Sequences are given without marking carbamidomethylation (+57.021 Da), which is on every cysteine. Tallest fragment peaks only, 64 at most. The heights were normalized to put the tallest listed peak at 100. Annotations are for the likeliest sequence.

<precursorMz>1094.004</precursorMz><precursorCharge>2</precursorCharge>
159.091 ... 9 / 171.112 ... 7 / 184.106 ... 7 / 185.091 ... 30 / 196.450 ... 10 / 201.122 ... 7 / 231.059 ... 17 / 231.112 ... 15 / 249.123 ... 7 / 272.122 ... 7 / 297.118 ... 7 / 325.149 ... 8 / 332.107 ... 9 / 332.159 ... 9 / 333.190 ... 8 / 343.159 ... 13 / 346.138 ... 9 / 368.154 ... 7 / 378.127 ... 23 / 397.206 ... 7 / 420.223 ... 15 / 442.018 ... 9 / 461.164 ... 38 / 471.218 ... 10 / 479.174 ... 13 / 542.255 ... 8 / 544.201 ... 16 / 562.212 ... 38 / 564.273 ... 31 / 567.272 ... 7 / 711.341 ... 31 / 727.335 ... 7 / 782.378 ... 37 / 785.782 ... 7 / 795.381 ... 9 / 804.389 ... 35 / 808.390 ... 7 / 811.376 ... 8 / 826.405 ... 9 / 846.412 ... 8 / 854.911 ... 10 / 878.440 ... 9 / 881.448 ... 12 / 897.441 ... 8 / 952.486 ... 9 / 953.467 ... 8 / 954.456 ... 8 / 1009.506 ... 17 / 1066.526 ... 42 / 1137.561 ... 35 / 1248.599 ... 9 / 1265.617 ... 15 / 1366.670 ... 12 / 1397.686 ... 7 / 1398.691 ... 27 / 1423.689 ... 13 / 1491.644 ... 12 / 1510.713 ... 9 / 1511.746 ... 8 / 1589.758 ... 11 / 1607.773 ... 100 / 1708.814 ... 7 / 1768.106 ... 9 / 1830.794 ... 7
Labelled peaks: y2 +WK 333.19; y3 +S 420.22; y5 +GS 564.27; y6 +F 711.34; y7 +A 782.38; y8 +V 881.45; y9 +A 952.49; y10 +G 1009.51; y11 +G 1066.53; y12 +A 1137.56; y13 +Q 1265.62; y14 +T 1366.67; y15 +G 1423.69; y16 +S 1510.71; y17 +P 1607.77; y17++ 804.39; y18 +T 1708.81; y18++ 854.91; b2 +DD 231.06; b3 +F 378.13; b4 +T 479.17; y13-NH3 1248.60; y17-H2O 1589.76; y17-H2O++ 795.38; b4-H2O 461.16; b5-H2O 562.21; internal AV 171.11; internal PS 185.09; internal FT-H2O 231.11; internal FT 249.12; internal TPSG 343.16; internal PSGTQ 471.22; internal PSGTQA 542.26; imm. W 159.09
Best candidate: DDFTTPSGTQAGGAVAFGSSWK
Certainty: almost certain
Mods: none
Matched intensity: 72%
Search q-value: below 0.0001
Observed mass: 2185.993 Da
Residues the ladder does not order: G18-S19, W21-K22

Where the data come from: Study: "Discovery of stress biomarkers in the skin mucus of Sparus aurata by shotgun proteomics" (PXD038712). The sample analysed here came from Sparus aurata. Sample conditions: material: skin mucus; treatment: hypoxia. enzyme=trypsin. Spectrometer: Q Exactive.